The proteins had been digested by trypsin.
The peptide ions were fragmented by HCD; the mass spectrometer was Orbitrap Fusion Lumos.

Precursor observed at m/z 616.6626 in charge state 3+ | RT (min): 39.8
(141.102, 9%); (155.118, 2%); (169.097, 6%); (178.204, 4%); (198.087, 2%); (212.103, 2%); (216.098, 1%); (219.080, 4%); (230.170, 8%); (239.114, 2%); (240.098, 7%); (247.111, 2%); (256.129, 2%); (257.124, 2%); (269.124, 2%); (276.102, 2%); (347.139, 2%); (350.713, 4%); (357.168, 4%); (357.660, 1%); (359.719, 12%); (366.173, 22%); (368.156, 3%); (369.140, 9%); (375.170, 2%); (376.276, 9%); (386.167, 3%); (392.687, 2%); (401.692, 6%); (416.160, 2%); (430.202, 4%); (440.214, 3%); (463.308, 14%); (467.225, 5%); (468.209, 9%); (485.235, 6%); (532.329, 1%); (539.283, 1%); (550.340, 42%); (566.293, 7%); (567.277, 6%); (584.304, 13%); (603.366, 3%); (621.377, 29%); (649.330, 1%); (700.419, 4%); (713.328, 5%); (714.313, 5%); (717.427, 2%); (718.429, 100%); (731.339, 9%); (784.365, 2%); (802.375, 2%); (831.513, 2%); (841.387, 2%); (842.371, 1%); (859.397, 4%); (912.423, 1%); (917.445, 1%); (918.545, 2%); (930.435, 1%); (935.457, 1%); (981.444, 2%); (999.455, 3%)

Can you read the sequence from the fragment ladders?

From precursor m/z 616.6626 and charge 3+, the neutral mass comes to 1846.966 Da.

For the y series, read from the C-terminus and start from water plus a proton (19.018):
y1 376.276: +357.258 = K(+229.16)
y2 463.308: +87.032 = S
y3 550.340: +87.032 = S
y4 621.377: +71.037 = A
y5 718.429: +97.052 = P
y6 831.513: +113.084 = L/I
y7 918.545: +87.032 = S
Last y -> MH+ (whole peptide): 929.43 = a gap, not read here

Here is the b series, read from the N-terminus and starting from a proton (1.007):
b2 257.124: +256.117 = tentatively Q + Q
b3 386.167: +129.043 = E
b4 485.235: +99.068 = V
b5 584.304: +99.069 = V
b6 731.339: +147.035 = M(+15.99)
b7 802.375: +71.036 = A
b8 859.397: +57.022 = G
b9 930.435: +71.038 = A

Putting the steps together: [256.117]EVVM(+15.99)AGASLPASSK(+229.16). This is not a full sequence. L stands for leucine or isoleucine, which have the same mass.

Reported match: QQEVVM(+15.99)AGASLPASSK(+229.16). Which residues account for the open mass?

256.117 Da is QQ, whose residues add up to 256.117.
Peptide mass: 1846.966 Da (calculated).

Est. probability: 99%
Fragment annotation: y5 718.429; y3 550.340; y4 621.377; y2 463.308; b5 584.304; y5^2+ 359.719; b4-NH3 468.209; b6 731.339; b3-NH3 369.140; y1 376.276; internal PA-CO 141.102; whole tag 230.170; b5-H2O 566.293; b2-NH3 240.098; b5-NH3 567.277; internal PA 169.097; b4 485.235; b4-H2O 467.225; b6-NH3 714.313; b6-H2O 713.328; y5-H2O 700.419; internal M(+15.99)A 219.080; y5-H2O^2+ 350.713; b8 859.397; b10-H2O 999.455; b3 386.167; b3-H2O 368.156; y4-H2O 603.366; internal GAS-H2O 198.087; b7 802.375; internal M(+15.99)AG 276.102; b2 257.124; internal PAS 256.129; y6 831.513; b2-H2O 239.114; b8-H2O 841.387; internal VM(+15.99) 247.111; y7 918.545; b7-H2O 784.365; internal VM(+15.99)AG 375.170; internal M(+15.99)AGA 347.139; b9-H2O 912.423; y3-H2O 532.329; b9 930.435; b8-NH3 842.371; internal GAS 216.098